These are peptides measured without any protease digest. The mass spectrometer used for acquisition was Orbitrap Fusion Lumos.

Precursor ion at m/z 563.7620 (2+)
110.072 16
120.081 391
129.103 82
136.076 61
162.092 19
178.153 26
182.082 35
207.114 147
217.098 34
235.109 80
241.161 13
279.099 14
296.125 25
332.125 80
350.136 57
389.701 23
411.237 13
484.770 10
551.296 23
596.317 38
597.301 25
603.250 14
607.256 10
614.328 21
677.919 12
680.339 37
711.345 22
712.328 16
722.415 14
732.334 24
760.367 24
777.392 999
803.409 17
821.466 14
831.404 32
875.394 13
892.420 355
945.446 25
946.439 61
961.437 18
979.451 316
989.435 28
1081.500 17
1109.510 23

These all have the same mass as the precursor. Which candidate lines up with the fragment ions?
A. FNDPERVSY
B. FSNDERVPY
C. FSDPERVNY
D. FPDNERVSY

C. How many b and y ions does each candidate match? 4 for A, 5 for B, 12 for C and 4 for D.

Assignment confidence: almost certain
Assignments: 120.081 immonium F, 136.076 immonium Y, 182.082 y1, 207.114 a2, 217.098 b2-H2O, 235.109 b2, 279.099 y2-NH3, 296.125 y2, 332.125 b3-H2O, 350.136 b3, 551.296 y4, 596.317 PERVN internal, 680.339 y5, 732.334 b6, 760.367 y6-NH3, 777.392 y6, 803.409 a7, 831.404 b7, 875.394 y7-NH3, 892.420 y7, 945.446 b8, 961.437 y8-H2O, 979.451 y8